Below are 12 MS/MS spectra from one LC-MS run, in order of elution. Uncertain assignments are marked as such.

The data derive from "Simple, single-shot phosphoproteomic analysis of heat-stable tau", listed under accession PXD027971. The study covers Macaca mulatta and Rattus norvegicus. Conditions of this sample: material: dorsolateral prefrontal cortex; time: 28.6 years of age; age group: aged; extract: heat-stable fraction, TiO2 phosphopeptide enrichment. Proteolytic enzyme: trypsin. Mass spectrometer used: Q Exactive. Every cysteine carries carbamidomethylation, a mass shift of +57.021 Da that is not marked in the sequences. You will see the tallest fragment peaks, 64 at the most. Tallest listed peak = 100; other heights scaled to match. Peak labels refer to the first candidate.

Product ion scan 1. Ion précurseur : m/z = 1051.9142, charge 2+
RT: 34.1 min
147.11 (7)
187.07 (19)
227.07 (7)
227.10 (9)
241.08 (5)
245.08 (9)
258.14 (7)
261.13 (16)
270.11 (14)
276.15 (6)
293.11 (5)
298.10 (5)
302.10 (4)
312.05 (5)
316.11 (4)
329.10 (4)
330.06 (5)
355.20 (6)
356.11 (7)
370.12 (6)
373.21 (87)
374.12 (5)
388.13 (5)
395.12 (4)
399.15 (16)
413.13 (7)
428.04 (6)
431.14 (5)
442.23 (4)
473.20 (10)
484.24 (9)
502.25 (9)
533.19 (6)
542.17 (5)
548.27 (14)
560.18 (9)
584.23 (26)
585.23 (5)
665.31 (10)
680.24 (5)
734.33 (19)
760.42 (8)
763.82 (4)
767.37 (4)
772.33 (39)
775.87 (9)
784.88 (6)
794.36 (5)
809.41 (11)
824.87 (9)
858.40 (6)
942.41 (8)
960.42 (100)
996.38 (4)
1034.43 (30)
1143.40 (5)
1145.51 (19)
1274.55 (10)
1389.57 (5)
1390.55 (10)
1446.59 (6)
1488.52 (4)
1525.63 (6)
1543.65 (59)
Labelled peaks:
m/z 147.11: y1 +K
m/z 276.15: y2 +E
m/z 548.27: y5 +GSQ
m/z 734.33: y7 +GE
m/z 960.42: y9 +PE
m/z 1145.51: y11 +GQ
m/z 1274.55: y12 +E
m/z 1389.57: y13 +D
m/z 1446.59: y14 +G
m/z 1543.65: y15 +P
m/z 772.33: y15²⁺
m/z 245.08: b2 +ED
m/z 374.12: b3 +E
m/z 431.14: b4 +G
m/z 560.18: b5 +E
m/z 1143.40: b11
m/z 258.14: y2-H2O
m/z 942.41: y9-H2O
m/z 1525.63: y15-H2O
m/z 763.82: y15-NH3²⁺
m/z 227.07: b2-H2O
m/z 356.11: b3-H2O
m/z 413.13: b4-H2O
m/z 542.17: b5-H2O
m/z 187.07: int(EG)
m/z 227.10: int(EP)
m/z 270.11: int(PGD)
m/z 298.10: int(EGE-H2O)
m/z 302.10: int(DEG)
m/z 316.11: int(EGE)
m/z 399.15: int(EPGD)
m/z 584.23: int(PGDEGQ)
Likeliest peptide: EDEGEPGDEGQPEGEGSQEK (confidence 0.99)
PTMs: none | Chemical formula: C82H123N23O42 | Theoretical neutral mass: 2101.8196 Da | Measured neutral mass: 2101.814 Da

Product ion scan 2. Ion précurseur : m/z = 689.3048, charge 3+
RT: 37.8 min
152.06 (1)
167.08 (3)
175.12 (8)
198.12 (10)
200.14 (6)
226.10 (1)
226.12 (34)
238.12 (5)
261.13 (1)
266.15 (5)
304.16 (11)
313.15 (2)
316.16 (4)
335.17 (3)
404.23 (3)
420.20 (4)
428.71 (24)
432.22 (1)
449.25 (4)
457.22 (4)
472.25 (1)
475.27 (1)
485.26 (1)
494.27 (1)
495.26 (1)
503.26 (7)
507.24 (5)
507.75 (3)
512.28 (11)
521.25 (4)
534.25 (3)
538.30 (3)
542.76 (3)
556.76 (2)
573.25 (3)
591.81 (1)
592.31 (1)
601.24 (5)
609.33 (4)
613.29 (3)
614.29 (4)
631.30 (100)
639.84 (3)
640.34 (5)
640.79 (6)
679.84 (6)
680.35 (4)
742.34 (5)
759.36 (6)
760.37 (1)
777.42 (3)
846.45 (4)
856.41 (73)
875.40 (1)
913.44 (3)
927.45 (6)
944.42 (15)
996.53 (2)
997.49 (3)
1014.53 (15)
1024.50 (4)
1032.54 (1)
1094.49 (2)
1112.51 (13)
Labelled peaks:
m/z 175.12: y1 +R
m/z 304.16: y2 +E
m/z 534.25: y4 +TE
m/z 631.30: y5 +P
m/z 316.16: y5²⁺
m/z 759.36: y6 +Q
m/z 856.41: y7 +P
m/z 428.71: y7²⁺
m/z 927.45: y8 +A
m/z 1024.50: y9 +P
m/z 200.14: b2 +AK
m/z 875.40: b8
m/z 613.29: y5-H2O
m/z 742.34: y6-NH3
m/z 420.20: y7-NH3²⁺
m/z 679.84: y13-H3PO4²⁺
m/z 512.28: b5-H3PO4
m/z 609.33: b6-H3PO4
m/z 777.42: b8-H3PO4
m/z 944.42: b9-H3PO4
m/z 1112.51: b11-H3PO4
m/z 556.76: b11-H3PO4²⁺
m/z 198.12: int(PQ-CO)
m/z 226.12: int(PQ)
m/z 266.15: int(PPA)
m/z 592.31: int(PAPQPT)
m/z 601.24: int(PPAS[Phospho]PA)
Likeliest peptide: AKTQT[Phospho]PPAS[Phospho]PAPQPTEER (confidence 0.85) or AKT[Phospho]QTPPAS[Phospho]PAPQPTEER (confidence 0.10)
PTMs: phosphorylation on T5 and phosphorylation on S9 | Chemical formula: C81H134N24O35P2 | Theoretical neutral mass: 2064.8919 Da | Measured neutral mass: 2064.893 Da

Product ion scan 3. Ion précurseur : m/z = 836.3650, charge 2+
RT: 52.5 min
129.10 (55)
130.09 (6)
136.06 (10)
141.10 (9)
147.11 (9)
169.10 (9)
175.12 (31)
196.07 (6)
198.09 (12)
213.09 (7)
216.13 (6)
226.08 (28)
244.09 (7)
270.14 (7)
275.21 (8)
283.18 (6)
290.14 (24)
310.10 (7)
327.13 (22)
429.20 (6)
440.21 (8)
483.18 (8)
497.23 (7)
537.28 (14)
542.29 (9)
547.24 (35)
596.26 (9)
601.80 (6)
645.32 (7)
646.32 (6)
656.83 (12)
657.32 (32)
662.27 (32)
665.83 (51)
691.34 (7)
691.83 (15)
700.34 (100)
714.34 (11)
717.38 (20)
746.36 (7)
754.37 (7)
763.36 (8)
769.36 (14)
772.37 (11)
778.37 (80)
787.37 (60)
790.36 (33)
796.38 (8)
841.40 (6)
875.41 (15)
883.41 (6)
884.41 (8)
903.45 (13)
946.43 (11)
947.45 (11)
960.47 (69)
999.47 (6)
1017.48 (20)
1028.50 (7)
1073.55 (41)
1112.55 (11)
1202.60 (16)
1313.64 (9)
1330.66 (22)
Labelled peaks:
m/z 175.12: y1 +R
m/z 290.14: y2 +D
m/z 547.24: y4 +QE
m/z 662.27: y5 +D
m/z 790.36: y6 +K
m/z 903.45: y7 +L
m/z 960.47: y8 +G
m/z 1073.55: y9 +L
m/z 537.28: y9²⁺
m/z 1202.60: y10 +E
m/z 601.80: y10²⁺
m/z 1330.66: y11 +Q
m/z 665.83: y11²⁺
m/z 656.83: y11-H2O²⁺
m/z 657.32: y11-NH3²⁺
m/z 700.34: y12-H3PO4²⁺
m/z 244.09: b3-H3PO4
m/z 787.37: precursor-H3PO4²⁺
Likeliest peptide: SSS[Phospho]QELGLKDQEDR (confidence 0.95)
PTMs: phosphorylation on S3 | Chemical formula: C63H107N20O31P | Theoretical neutral mass: 1670.7149 Da | Measured neutral mass: 1670.715 Da

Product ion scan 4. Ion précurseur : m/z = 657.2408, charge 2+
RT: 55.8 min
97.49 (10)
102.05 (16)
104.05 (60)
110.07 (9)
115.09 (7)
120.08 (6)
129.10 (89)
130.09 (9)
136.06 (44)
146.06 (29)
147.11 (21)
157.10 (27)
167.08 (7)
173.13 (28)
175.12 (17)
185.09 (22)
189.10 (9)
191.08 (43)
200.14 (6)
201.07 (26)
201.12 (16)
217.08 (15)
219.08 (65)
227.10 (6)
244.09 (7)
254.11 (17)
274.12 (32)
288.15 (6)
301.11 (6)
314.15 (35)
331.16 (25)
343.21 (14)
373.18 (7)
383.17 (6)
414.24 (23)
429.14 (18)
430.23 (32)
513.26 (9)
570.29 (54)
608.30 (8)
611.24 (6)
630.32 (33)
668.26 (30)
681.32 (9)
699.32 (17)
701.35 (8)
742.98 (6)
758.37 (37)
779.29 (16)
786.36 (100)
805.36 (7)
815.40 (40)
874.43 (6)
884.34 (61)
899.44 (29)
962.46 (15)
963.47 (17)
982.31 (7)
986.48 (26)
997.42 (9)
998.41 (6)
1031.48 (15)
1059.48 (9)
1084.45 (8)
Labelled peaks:
m/z 147.11: y1 +K
m/z 429.14: y3 +S[Phospho]D
m/z 982.31: y8
m/z 219.08: b2 +MS
m/z 129.10: y1-H2O
m/z 130.09: y1-NH3
m/z 331.16: y3-H3PO4
m/z 430.23: y4-H3PO4
m/z 611.24: y5-H3PO4
m/z 668.26: y6-H3PO4
m/z 884.34: y8-H3PO4
m/z 997.42: y9-H3PO4
m/z 1084.45: y10-H3PO4
m/z 201.07: b2-H2O
m/z 314.15: b3-H2O
m/z 191.08: a2
m/z 288.15: int(SIS)
m/z 102.05: immonium E
m/z 104.05: immonium M
Likeliest peptide: MSISEGT[Phospho]VS[Phospho]DK (confidence 0.80) or MSIS[Phospho]EGTVS[Phospho]DK (confidence 0.20)
Measured neutral mass: 1312.467 Da

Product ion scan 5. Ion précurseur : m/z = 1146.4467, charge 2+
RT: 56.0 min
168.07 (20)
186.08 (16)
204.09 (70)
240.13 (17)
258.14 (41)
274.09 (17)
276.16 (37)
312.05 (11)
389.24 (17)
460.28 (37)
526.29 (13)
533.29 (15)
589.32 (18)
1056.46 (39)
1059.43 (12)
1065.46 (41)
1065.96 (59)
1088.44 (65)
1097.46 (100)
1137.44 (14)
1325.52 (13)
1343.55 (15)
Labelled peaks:
m/z 276.16: y2 +EK
m/z 389.24: y3 +L
m/z 460.28: y4 +A
m/z 589.32: y5 +E
m/z 258.14: y2-H2O
m/z 1343.55: b13-H3PO4
m/z 1097.46: precursor-H3PO4²⁺
m/z 1137.44: precursor-H2O²⁺
Likeliest peptide: ES[Phospho]VASGDDRAEEDM[Oxidation]DEALEK (confidence 0.35) or ES[Phospho]VASGDDRAEEDM[Oxidation]DEAIEK (confidence 0.35) or ESVAS[Phospho]GDDRAEEDM[Oxidation]DEALEK (confidence 0.20)
Measured neutral mass: 2290.879 Da

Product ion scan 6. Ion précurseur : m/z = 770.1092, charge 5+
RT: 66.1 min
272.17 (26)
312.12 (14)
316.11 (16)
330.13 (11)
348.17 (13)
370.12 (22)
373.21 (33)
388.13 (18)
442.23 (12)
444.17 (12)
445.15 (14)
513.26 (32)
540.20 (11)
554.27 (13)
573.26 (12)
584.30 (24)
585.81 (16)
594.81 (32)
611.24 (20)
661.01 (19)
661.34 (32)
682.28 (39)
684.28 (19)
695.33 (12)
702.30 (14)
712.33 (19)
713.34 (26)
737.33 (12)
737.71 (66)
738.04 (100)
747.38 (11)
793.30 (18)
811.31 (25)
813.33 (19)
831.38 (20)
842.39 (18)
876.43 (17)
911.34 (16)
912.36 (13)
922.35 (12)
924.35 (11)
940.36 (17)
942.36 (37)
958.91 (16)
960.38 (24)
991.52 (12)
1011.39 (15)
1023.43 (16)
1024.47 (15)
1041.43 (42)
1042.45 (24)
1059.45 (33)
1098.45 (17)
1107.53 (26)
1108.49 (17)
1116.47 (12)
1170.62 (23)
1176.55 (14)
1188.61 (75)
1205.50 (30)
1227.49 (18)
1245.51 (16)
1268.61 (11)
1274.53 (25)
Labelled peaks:
m/z 373.21: y3 +PEK
m/z 540.20: y4 +S[Phospho]
m/z 611.24: y5 +A
m/z 682.28: y6 +A
m/z 811.31: y7 +E
m/z 940.36: y8 +E
m/z 1011.39: y9 +A
m/z 1205.50: y11 +PP
m/z 388.13: b3 +EEE
m/z 445.15: b4 +G
m/z 702.30: b6 +KE
m/z 960.38: b8 +EE
m/z 1059.45: b9 +V
m/z 1116.47: b10 +G
m/z 1245.51: b11 +E
m/z 513.26: y5-H3PO4
m/z 584.30: y6-H3PO4
m/z 713.34: y7-H3PO4
m/z 842.39: y8-H3PO4
m/z 922.35: y8-H2O
m/z 1107.53: y11-H3PO4
m/z 554.27: y11-H3PO4²⁺
m/z 1274.53: y12-H3PO4
m/z 737.33: y14-H3PO4²⁺
m/z 958.91: y19-H3PO4²⁺
m/z 1023.43: y20-H3PO4²⁺
m/z 370.12: b3-H2O
m/z 684.28: b6-H2O
m/z 813.33: b7-H2O
m/z 942.36: b8-H2O
m/z 1041.43: b9-H2O
m/z 1098.45: b10-H2O
m/z 1227.49: b11-H2O
m/z 312.12: int(EEA-H2O)
m/z 316.11: int(EEG)
m/z 330.13: int(EEA)
Likeliest peptide: EEEGKEEEVGEEEEAEGGEEAAKS[Phospho]PPAEEAAS[Phospho]PEK (confidence 0.99)
PTMs: phosphorylation on S24 and phosphorylation on S32 | Chemical formula: C150H234N38O76P2 | Theoretical neutral mass: 3845.5089 Da | Measured neutral mass: 3845.510 Da

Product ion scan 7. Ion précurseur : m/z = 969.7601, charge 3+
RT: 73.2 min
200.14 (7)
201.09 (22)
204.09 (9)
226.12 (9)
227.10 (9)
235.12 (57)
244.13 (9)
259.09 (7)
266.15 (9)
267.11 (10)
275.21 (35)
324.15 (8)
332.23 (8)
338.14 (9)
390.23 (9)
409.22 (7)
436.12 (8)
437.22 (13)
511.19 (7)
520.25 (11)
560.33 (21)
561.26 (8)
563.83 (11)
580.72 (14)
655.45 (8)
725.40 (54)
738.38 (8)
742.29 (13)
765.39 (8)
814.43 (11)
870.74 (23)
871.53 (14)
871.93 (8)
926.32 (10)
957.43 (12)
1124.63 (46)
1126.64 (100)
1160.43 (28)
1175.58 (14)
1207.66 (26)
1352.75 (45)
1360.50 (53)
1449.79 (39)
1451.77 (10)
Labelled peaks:
m/z 275.21: y2 +KK
m/z 390.23: y3 +D
m/z 1126.64: y11
m/z 563.83: y11²⁺
m/z 1352.75: y13 +PE
m/z 1449.79: y14 +P
m/z 725.40: y14²⁺
m/z 201.09: b2 +AE
m/z 1360.50: b13-H3PO4
m/z 227.10: int(EP)
m/z 235.12: int(PH)
m/z 244.13: int(DK)
m/z 324.15: int(PPE)
Likeliest peptide: AEPHSEDDSHDAS[Phospho]PPEPASPTIGLDKK (confidence 0.60) or AEPHS[Phospho]EDDSHDASPPEPASPTIGLDKK (confidence 0.20) or AEPHSEDDS[Phospho]HDASPPEPASPTIGLDKK (confidence 0.10)
Measured neutral mass: 2906.258 Da

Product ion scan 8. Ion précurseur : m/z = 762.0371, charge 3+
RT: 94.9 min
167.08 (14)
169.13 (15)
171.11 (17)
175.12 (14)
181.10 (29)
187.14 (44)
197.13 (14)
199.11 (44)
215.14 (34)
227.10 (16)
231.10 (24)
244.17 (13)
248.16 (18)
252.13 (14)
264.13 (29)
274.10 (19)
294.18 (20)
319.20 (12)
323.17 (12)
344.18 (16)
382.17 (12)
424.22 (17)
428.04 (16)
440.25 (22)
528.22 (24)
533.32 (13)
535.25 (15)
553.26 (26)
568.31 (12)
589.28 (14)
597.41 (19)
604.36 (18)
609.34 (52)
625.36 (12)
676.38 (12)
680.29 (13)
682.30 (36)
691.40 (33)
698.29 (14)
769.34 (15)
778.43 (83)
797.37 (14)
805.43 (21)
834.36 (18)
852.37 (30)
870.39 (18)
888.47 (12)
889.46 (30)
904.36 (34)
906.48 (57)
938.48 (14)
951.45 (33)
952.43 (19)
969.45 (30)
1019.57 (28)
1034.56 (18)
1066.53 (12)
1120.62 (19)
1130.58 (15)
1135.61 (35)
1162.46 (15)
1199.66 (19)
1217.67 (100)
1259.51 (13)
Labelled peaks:
m/z 248.16: y2 +TK
m/z 319.20: y3 +A
m/z 533.32: y5 +TL
m/z 604.36: y6 +A
m/z 691.40: y7 +S
m/z 778.43: y8 +S
m/z 906.48: y9 +Q
m/z 1019.57: y10 +I
m/z 1120.62: y11 +T
m/z 1217.67: y12 +P
m/z 609.34: y12²⁺
m/z 888.47: y9-H2O
m/z 889.46: y9-NH3
m/z 1199.66: y12-H2O
m/z 252.13: b3-H3PO4
m/z 323.17: b4-H3PO4
m/z 424.22: b5-H3PO4
m/z 553.26: b6-H3PO4
m/z 682.30: b7-H3PO4
m/z 870.39: b9-H3PO4
m/z 969.45: b10-H3PO4
m/z 169.13: int(VP-CO)
m/z 171.11: int(PT-CO)
m/z 181.10: int(PT-H2O)
m/z 187.14: int(TI-CO)
m/z 197.13: int(VP)
m/z 199.11: int(PT)
m/z 215.14: int(TI)
m/z 231.10: int(TE)
m/z 440.25: int(PTIQ)
Likeliest peptide: AT[Phospho]PATEESTVPTIQSSATLATK (confidence 0.80) or ATPAT[Phospho]EESTVPTIQSSATLATK (confidence 0.10) or ATPATEES[Phospho]TVPTIQSSATLATK (confidence 0.05)
Measured neutral mass: 2283.089 Da

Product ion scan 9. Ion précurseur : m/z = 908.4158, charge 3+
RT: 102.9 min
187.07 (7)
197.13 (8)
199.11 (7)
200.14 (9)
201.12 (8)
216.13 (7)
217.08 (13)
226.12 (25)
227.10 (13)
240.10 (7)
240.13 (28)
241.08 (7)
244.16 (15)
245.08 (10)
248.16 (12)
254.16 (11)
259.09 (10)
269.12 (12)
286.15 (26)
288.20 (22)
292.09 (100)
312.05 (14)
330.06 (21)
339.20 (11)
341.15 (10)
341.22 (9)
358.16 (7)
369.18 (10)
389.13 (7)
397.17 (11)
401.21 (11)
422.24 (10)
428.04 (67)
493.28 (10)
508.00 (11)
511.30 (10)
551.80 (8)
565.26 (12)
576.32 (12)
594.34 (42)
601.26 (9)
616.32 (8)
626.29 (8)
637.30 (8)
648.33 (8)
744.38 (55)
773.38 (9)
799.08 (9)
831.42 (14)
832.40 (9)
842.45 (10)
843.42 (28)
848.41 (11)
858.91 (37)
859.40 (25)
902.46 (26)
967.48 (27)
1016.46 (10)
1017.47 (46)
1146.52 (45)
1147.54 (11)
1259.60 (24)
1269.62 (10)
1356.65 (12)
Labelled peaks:
m/z 288.20: y2 +LR
m/z 744.38: y6
m/z 831.42: y7 +S
m/z 902.46: y8 +A
m/z 1017.47: y9 +D
m/z 1146.52: y10 +E
m/z 1259.60: y11 +I
m/z 1356.65: y12 +P
m/z 1016.46: y18²⁺
m/z 286.15: b2 +ER
m/z 511.30: b4 +PK
m/z 565.26: y10-NH3²⁺
m/z 967.48: y18-H3PO4²⁺
m/z 269.12: b2-NH3
m/z 493.28: b4-H2O
m/z 594.34: b5-H3PO4
m/z 551.80: b10-H3PO4²⁺
m/z 1269.62: b11-H3PO4
m/z 358.16: int(IED)
Likeliest peptide: ERPKT[Phospho]PPSNLS[Phospho]PIEDASPTEELR (confidence 0.95)
PTMs: phosphorylation on T5 and phosphorylation on S11 | Chemical formula: C109H181N31O46P2 | Theoretical neutral mass: 2722.2252 Da | Measured neutral mass: 2722.226 Da

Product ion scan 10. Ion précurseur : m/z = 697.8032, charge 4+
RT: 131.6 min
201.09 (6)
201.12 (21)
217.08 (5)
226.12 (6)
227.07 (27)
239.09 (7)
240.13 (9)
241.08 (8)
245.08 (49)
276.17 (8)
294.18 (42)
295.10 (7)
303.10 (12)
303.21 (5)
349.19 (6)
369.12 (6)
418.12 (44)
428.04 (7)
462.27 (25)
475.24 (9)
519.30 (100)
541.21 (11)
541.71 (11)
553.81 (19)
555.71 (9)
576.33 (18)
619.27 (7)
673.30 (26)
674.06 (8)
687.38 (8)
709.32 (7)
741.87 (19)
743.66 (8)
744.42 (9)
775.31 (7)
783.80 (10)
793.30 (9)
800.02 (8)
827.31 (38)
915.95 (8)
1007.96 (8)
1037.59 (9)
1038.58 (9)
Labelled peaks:
m/z 294.18: y2 +FK
m/z 462.27: y4 +PA
m/z 687.38: y6 +PQ
m/z 1037.59: y9 +PPR
m/z 519.30: y9²⁺
m/z 276.17: y2-H2O
m/z 553.81: y10-H3PO4²⁺
m/z 741.87: y14-H3PO4²⁺
m/z 673.30: precursor-H3PO4⁴⁺
m/z 576.33: int(PPRPQ)
Likeliest peptide: MEDLDQS[Phospho]PLVSSSDS[Phospho]PPRPQPAFK (confidence 0.80)
Measured neutral mass: 2787.184 Da

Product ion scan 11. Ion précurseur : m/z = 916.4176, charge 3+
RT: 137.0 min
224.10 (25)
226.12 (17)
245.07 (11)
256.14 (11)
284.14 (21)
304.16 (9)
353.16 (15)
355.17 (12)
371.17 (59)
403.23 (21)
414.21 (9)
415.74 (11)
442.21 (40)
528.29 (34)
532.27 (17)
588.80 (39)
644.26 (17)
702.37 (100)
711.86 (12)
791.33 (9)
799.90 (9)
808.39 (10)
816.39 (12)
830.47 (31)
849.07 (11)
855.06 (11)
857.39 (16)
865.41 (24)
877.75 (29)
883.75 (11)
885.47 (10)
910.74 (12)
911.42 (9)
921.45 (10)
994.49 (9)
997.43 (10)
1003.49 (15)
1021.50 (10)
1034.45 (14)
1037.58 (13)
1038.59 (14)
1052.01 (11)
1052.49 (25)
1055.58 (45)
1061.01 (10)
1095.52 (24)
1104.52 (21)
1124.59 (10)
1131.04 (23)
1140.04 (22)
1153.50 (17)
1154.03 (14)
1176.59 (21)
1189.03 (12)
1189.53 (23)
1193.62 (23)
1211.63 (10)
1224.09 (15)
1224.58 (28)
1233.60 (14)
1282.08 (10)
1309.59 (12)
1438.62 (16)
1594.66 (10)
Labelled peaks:
m/z 304.16: y2 +ER
m/z 403.23: y3 +V
m/z 532.27: y4 +E
m/z 702.37: y6 +GL
m/z 830.47: y7 +K
m/z 415.74: y7²⁺
m/z 1055.58: y9 +PQ
m/z 528.29: y9²⁺
m/z 857.39: y14²⁺
m/z 1052.49: y17²⁺ +FKD
m/z 1153.50: y19²⁺ +SD
m/z 1189.03: y20²⁺ +A
m/z 1282.08: y21²⁺ +W
m/z 371.17: b3 +SPW
m/z 442.21: b4 +A
m/z 644.26: b6 +SD
m/z 791.33: b7 +F
m/z 1034.45: b9 +KD
m/z 1309.59: b11 +FQ
m/z 1438.62: b12 +E
m/z 1037.58: y9-H2O
m/z 1124.59: y10-H3PO4
m/z 1211.63: y11-H3PO4
m/z 1003.49: y17-H3PO4²⁺
m/z 1061.01: y18-H3PO4²⁺
m/z 1104.52: y19-H3PO4²⁺
m/z 1140.04: y20-H3PO4²⁺
m/z 353.16: b3-H2O
m/z 1594.66: b14-H3PO4
m/z 414.21: a4
m/z 883.75: precursor-H3PO4³⁺
m/z 910.74: precursor-NH3³⁺
m/z 226.12: int(PQ)
m/z 256.14: int(PW-CO)
m/z 284.14: int(PW)
m/z 355.17: int(PWA)
m/z 1038.59: y9-H2O iso1
m/z 1189.53: y20²⁺ iso1
Likeliest peptide: SPWASDFKDFQESS[Phospho]PQKGLEVER (confidence 0.95)
PTMs: phosphorylation on S14 | Chemical formula: C118H176N31O43P | Theoretical neutral mass: 2746.2276 Da | Measured neutral mass: 2746.231 Da

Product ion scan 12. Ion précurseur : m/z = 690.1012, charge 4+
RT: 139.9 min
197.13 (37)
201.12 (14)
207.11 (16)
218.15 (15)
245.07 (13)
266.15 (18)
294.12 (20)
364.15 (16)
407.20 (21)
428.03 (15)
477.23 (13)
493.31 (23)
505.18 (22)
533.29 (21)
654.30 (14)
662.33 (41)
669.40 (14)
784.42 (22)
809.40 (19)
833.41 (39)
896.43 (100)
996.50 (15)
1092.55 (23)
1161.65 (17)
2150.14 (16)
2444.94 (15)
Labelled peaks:
m/z 218.15: y2 +AK
m/z 533.29: y5 +ISD
m/z 662.33: y6 +E
m/z 809.40: y7 +F
m/z 896.43: y8 +S
m/z 1092.55: y10 +PV
m/z 505.18: b4
m/z 833.41: b15²⁺
m/z 201.12: y2-NH3
m/z 294.12: b3-H3PO4
m/z 407.20: b4-H3PO4
m/z 784.42: b15-H3PO4²⁺
m/z 197.13: int(VP)
m/z 266.15: int(PPA)
m/z 364.15: int(SFE)
m/z 477.23: int(SFEI)
Likeliest peptide: SS[Phospho]HLPTEVIEKPPAVPVSFEISDAK (confidence 0.55) or S[Phospho]SHLPTEVIEKPPAVPVSFEISDAK (confidence 0.35)
Measured neutral mass: 2756.376 Da